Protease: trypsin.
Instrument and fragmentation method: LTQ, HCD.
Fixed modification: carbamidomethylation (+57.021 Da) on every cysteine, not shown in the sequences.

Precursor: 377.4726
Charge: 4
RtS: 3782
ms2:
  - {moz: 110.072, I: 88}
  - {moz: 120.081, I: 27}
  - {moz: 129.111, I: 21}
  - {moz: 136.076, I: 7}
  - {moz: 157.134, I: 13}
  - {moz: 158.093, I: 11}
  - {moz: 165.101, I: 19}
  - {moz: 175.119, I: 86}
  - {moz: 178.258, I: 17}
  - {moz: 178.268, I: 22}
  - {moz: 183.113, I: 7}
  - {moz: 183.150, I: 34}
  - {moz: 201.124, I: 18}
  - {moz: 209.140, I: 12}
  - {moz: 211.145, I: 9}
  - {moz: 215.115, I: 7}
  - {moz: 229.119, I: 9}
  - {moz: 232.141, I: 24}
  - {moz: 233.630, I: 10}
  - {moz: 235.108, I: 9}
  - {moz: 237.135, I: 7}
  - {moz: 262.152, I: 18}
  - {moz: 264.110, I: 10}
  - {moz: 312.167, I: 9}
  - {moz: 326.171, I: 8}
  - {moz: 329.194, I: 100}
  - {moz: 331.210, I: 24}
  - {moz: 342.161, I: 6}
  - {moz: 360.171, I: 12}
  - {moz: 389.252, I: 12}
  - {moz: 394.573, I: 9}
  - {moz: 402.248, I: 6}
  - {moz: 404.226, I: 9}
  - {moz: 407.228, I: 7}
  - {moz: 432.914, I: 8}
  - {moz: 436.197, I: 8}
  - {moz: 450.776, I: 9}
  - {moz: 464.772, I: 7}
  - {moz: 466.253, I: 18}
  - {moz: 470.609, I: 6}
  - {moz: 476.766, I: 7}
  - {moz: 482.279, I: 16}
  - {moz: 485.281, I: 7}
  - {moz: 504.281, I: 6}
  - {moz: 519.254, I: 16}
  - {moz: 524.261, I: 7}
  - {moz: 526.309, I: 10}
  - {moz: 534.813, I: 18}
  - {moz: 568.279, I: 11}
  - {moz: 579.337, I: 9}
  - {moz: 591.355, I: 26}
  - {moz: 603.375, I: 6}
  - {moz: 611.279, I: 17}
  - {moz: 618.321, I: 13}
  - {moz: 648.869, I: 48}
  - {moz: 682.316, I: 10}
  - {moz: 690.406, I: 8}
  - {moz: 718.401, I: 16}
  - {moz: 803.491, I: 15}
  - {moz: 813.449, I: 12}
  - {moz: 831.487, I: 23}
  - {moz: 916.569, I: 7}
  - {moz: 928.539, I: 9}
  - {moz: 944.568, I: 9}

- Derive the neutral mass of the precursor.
  1505.861 Da. Working: subtract the proton mass 1.00728 from the m/z, then multiply by 4.

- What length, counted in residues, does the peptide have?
  Residue count: 13.

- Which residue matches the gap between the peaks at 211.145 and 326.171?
  Gap of 115.026 observed, consistent with residue mass 115.027 for aspartate (D).

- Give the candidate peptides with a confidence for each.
  PLDLVRPHLHPGR, probability 0.99

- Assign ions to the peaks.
  175.119 -> y1; 232.141 -> y2; 329.194 -> y3; 165.101 -> y3^2; 466.253 -> y4; 233.630 -> y4^2; 579.337 -> y5; 813.449 -> y7; 407.228 -> y7^2; 485.281 -> y8^2; 534.813 -> y9^2; 591.355 -> y10^2; 394.573 -> y10^3; 648.869 -> y11^2; 432.914 -> y11^3; 470.609 -> y12^3; 211.145 -> b2; 326.171 -> b3; 928.539 -> b8; 464.772 -> b8^2; 158.093 -> y1-NH3; 215.115 -> y2-NH3; 312.167 -> y3-NH3; 476.766 -> y8-NH3^2; 183.150 -> a2; 201.124 -> internal-LD-CO; 229.119 -> internal-LD; 110.072 -> imm H

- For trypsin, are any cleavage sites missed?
  It has none.